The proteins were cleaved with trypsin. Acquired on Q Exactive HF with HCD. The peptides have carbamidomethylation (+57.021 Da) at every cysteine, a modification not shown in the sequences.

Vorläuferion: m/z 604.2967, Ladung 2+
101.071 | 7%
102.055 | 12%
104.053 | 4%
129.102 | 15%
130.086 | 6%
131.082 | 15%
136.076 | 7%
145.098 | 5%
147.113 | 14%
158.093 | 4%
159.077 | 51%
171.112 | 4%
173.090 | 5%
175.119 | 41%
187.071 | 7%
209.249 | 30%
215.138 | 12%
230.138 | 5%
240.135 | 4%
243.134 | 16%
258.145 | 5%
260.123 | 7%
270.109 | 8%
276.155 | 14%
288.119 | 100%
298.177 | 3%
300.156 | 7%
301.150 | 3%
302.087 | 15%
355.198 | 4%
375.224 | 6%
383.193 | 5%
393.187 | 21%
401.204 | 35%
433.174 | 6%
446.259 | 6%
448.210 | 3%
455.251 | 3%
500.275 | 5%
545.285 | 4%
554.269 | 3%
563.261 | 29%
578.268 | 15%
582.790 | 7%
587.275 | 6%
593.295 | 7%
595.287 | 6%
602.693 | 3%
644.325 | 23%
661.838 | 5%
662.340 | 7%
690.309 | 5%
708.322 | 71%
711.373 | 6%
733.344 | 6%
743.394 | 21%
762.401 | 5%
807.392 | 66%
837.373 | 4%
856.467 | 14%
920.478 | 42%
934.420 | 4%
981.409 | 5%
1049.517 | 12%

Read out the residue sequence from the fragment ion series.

Given a precursor m/z of 604.2967 and a charge of 2+, the neutral mass equals 1206.579 Da.

Stepping through the y ions from the C-terminus, beginning from water plus a proton (19.018):
y1 147.113: +128.095 = K
y2 276.155: +129.042 = E
y3 375.224: +99.069 = V
y4 446.259: +71.035 = A
y5 593.295: +147.036 = M(+15.99)
y6 708.322: +115.027 = D
y7 807.392: +99.070 = V
y8 920.478: +113.086 = L/I
y9 1049.517: +129.039 = E
Going from the last y ion to the whole peptide (MH+): 158.07 = possibly A + S, or G + T (order not shown)

b ions in order from the N-terminus, measured from a proton (1.007):
b2 159.077: +158.070 = possibly A + S, or G + T (order not shown)
b3 288.119: +129.042 = E
b4 401.204: +113.085 = L/I
b5 500.275: +99.071 = V

That gives <158.070>ELVDM[+15.9949]AVEK; these steps do not settle the rest. I and L are not distinguished.

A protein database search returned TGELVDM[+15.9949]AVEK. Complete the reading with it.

158.070 = TG (calculated 158.069)
Its calculated mass is 1206.580 Da, and the precursor gives 1206.579.

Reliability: very strong, 99%
Fragment matches: 147.11 [y1]; 276.16 [y2]; 375.22 [y3]; 446.26 [y4]; 593.30 [y5]; 708.32 [y6]; 807.39 [y7]; 920.48 [y8]; 1049.52 [y9]; 159.08 [b2]; 288.12 [b3]; 401.20 [b4]; 500.28 [b5]; 129.10 [y1-H2O]; 130.09 [y1-NH3]; 258.15 [y2-H2O]; 644.33 [y6-CH4SO]; 690.31 [y6-H2O]; 743.39 [y7-CH4SO]; 270.11 [b3-H2O]; 383.19 [b4-H2O]; 131.08 [a2]; 260.12 [a3]; 595.29 [p-H2O(2+)]; 171.11 [internal-AV]; 187.07 [internal-GE]; 215.14 [internal-EL-CO]; 243.13 [internal-EL]; 300.16 [internal-GEL]; 433.17 [internal-VDM[+15.9949]A]; 102.06 [immonium E]; 104.05 [immonium M]